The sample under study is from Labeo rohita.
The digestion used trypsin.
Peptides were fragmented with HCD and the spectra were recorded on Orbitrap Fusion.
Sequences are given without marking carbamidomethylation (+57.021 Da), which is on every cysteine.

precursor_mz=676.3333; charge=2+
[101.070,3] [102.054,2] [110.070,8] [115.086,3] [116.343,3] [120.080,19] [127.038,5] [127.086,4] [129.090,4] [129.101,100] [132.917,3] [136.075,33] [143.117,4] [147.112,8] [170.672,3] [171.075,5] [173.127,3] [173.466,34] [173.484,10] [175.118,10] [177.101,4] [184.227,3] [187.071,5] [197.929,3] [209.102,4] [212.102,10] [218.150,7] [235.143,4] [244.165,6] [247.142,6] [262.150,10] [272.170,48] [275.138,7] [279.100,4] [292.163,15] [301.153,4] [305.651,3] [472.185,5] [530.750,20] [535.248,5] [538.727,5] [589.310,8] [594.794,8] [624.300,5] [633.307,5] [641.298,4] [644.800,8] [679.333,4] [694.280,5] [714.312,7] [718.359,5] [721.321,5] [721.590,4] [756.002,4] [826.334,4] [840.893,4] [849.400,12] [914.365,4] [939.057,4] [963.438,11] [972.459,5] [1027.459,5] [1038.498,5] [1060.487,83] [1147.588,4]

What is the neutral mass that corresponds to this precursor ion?
Result 1350.652 Da; calc: (m/z − 1.00728) × 2.

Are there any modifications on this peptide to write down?
Nope.

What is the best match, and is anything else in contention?
YKPNMELEEAK
Confidence in the match: 99%

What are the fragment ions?
102.054	imm E
129.101	y1-H2O
136.075	imm Y
147.112	y1
218.150	y2
275.138	b2-NH3
292.163	b2
472.185	int. PNME
530.750	y9(2+)
589.310	y5
594.794	y10(2+)
714.312	int. PNMELE
718.359	y6
849.400	y7
963.438	y8
1060.487	y9